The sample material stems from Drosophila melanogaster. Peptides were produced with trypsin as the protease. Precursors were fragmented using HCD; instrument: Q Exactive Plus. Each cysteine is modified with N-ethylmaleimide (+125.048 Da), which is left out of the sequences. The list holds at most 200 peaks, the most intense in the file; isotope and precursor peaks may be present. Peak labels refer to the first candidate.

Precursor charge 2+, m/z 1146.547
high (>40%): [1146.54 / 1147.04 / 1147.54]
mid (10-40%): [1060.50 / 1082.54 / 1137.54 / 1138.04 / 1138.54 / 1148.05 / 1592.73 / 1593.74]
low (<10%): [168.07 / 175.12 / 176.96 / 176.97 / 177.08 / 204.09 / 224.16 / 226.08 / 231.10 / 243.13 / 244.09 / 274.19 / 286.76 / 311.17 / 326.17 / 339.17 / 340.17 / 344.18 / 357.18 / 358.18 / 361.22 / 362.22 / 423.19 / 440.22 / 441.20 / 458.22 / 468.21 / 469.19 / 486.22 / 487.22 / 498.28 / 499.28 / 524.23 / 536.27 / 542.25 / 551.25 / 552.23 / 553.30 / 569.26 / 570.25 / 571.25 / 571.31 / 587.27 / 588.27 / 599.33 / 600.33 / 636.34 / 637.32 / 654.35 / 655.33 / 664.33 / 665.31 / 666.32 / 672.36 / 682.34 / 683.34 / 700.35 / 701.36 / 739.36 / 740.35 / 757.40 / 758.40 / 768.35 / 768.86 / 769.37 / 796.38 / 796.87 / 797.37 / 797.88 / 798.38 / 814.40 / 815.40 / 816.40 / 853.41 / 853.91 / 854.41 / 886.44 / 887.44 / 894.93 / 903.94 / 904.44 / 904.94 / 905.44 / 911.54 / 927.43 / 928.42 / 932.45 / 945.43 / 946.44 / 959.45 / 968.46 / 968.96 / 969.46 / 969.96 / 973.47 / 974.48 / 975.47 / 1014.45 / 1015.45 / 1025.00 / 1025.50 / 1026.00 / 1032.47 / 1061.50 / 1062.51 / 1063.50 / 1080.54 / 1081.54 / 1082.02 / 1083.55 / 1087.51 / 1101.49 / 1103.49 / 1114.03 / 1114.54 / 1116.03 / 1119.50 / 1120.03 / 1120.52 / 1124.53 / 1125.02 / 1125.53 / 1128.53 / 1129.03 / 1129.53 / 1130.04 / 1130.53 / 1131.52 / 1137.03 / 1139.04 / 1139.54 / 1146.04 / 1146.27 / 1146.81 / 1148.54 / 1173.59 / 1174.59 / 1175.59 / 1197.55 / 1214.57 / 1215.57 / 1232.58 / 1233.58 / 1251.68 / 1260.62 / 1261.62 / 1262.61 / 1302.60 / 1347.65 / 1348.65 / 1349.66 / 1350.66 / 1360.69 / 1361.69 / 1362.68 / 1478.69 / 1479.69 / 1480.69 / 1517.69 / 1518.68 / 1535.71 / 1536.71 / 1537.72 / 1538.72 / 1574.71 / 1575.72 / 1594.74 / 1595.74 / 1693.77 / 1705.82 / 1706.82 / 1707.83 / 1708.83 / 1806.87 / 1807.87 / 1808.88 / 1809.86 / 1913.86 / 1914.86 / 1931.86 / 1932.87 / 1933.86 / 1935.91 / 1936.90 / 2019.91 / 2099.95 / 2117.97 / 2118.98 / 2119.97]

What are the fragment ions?
175.12 is y1 +R, 274.19 is y2 +V, 361.22 is y3 +S, 498.28 is y4 +H, 599.33 is y5 +T, 757.40 is y7 +GT, 886.44 is y8 +E, 973.47 is y9 +S, 1060.50 is y10 +S, 1173.59 is y11 +I, 1260.62 is y12 +S, 1347.65 is y13 +S, 1478.69 is y14 +M, 768.35 is y15^2 +G, 796.87 is y16^2 +G, 1705.82 is y17 +L, 853.41 is y17^2, 1806.87 is y18 +T, 903.94 is y18^2, 1935.91 is y19 +E, 968.46 is y19^2, 1025.00 is y20^2 +L, 1082.02 is y21^2 +N, 244.09 is b2 +EN, 357.18 is b3 +L, 486.22 is b4 +E, 587.27 is b5 +T, 700.35 is b6 +L, 814.40 is b8 +GG, 945.43 is b9 +M, 1032.47 is b10 +S, 1119.50 is b11 +S, 1232.58 is b12 +I, 1931.86 is b19, 2117.97 is b21 +SV, 1575.72 is y16-NH3, 894.93 is y18-H2O^2, 959.45 is y19-H2O^2, 226.08 is b2-H2O, 339.17 is b3-H2O, 468.21 is b4-H2O, 469.19 is b4-NH3, 569.26 is b5-H2O, 682.34 is b6-H2O, 739.36 is b7-H2O, 796.38 is b8-H2O, 797.37 is b8-NH3, 927.43 is b9-H2O, 1014.45 is b10-H2O, 1101.49 is b11-H2O, 1214.57 is b12-H2O, 1517.69 is b15-H2O, 1574.71 is b16-H2O, 1913.86 is b19-H2O, 2099.95 is b21-H2O, 458.22 is a4, 672.36 is a6, 1137.54 is precursor-H2O^2, 1146.54 is precursor^2, 231.10 is internal ET, 243.13 is internal LE, 326.17 is internal LET-H2O, 344.18 is internal LET, 340.17 is b3-H2O 13C, 358.18 is b3 13C, 362.22 is y3 13C, 487.22 is b4 13C, 499.28 is y4 13C, 570.25 is b5-H2O 13C, 588.27 is b5 13C, 600.33 is y5 13C, 683.34 is b6-H2O 13C, 701.36 is b6 13C, 758.40 is y7 13C, 768.86 is y15^2 13C, 769.37 is y15^2 13C2, 798.38 is b8-NH3 13C, 815.40 is b8 13C, 816.40 is b8 13C2, 853.91 is y17^2 13C, 854.41 is y17^2 13C2, 887.44 is y8 13C, 904.44 is y18^2 13C, 904.94 is y18^2 13C2, 905.44 is y18^2 13C3, 946.44 is b9 13C, 968.96 is y19^2 13C, 969.46 is y19^2 13C2, 969.96 is y19^2 13C3, 974.48 is y9 13C, 975.47 is y9 13C2, 1015.45 is b10-H2O 13C, 1025.50 is y20^2 13C, 1026.00 is y20^2 13C2, 1061.50 is y10 13C, 1062.51 is y10 13C2, 1063.50 is y10 13C3, 1138.04 is precursor-H2O^2 13C, 1138.54 is precursor-H2O^2 13C2, 1139.04 is precursor-H2O^2 13C3, 1147.04 is precursor^2 13C, 1147.54 is precursor^2 13C2, 1148.05 is precursor^2 13C3, 1174.59 is y11 13C, 1175.59 is y11 13C2, 1215.57 is b12-H2O 13C, 1233.58 is b12 13C, 1261.62 is y12 13C, 1262.61 is y12 13C2, 1348.65 is y13 13C, 1349.66 is y13 13C2, 1350.66 is y13 13C3, 1479.69 is y14 13C, 1480.69 is y14 13C2, 1518.68 is b15-H2O 13C, 1706.82 is y17 13C, 1707.83 is y17 13C2, 1708.83 is y17 13C3, 1807.87 is y18 13C, 1808.88 is y18 13C2, 1914.86 is b19-H2O 13C, 1932.87 is b19 13C, 1933.86 is b19 13C2, 1936.90 is y19 13C, 2118.98 is b21 13C, 2119.97 is b21 13C2

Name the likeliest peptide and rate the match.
{"ENLETLGGMSSISSEGTTHSVR": 0.99}

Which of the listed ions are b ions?
b2, b3, b4, b5, b6, b8, b9, b10, b11, b12, b19 and b21.

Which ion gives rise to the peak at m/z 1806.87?
m/z 1806.87 represents y18, namely the last 18 residues (TLGGMSSISSEGTTHSVR), charge 1+.

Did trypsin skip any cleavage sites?
Zero.

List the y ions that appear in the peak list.
y1, y2, y3, y4, y5, y7, y8, y9, y10, y11, y12, y13, y14, y15, y16, y17, y18, y19, y20 and y21.